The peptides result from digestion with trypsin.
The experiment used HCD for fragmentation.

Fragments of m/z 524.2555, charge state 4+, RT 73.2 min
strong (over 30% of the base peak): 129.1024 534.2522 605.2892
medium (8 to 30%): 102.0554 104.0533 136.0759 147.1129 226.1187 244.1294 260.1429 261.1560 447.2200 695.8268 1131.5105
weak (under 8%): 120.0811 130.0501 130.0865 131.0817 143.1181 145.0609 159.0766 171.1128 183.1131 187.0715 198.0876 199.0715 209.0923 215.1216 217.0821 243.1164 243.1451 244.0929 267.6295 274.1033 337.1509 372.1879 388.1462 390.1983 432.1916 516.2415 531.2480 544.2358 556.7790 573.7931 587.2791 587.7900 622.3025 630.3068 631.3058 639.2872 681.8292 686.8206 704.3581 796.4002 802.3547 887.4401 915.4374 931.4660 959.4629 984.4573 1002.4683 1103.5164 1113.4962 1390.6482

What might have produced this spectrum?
{"MKGDYFRYLSEVASGENK": "very strong"}

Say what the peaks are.
147.1129: y1; 261.1560: y2; 131.0817: y2(2+); 390.1983: y3; 447.2200: y4; 534.2522: y5; 267.6295: y5(2+); 605.2892: y6; 704.3581: y7; 260.1429: b2; 432.1916: b4; 531.2480: b8(2+); 587.7900: b9(2+); 631.3058: b10(2+); 1390.6482: b11; 695.8268: b11(2+); 129.1024: y1-H2O; 130.0865: y1-NH3; 243.1451: y2-H2O; 244.1294: y2-NH3; 372.1879: y3-H2O; 516.2415: y5-H2O; 587.2791: y6-H2O; 243.1164: b2-NH3; 622.3025: b10-H2O(2+); 686.8206: b11-H2O(2+); 143.1181: internal-VA-CO; 145.0609: internal-SG; 159.0766: internal-AS; 171.1128: internal-VA; 187.0715: internal-GE; 199.0715: internal-SE-H2O; 217.0821: internal-SE; 244.0929: internal-EN; 274.1033: internal-SGE; 388.1462: internal-SGEN; 630.3068: internal-YFRY; 102.0554: E immonium; 104.0533: M immonium; 120.0811: F immonium; 136.0759: Y immonium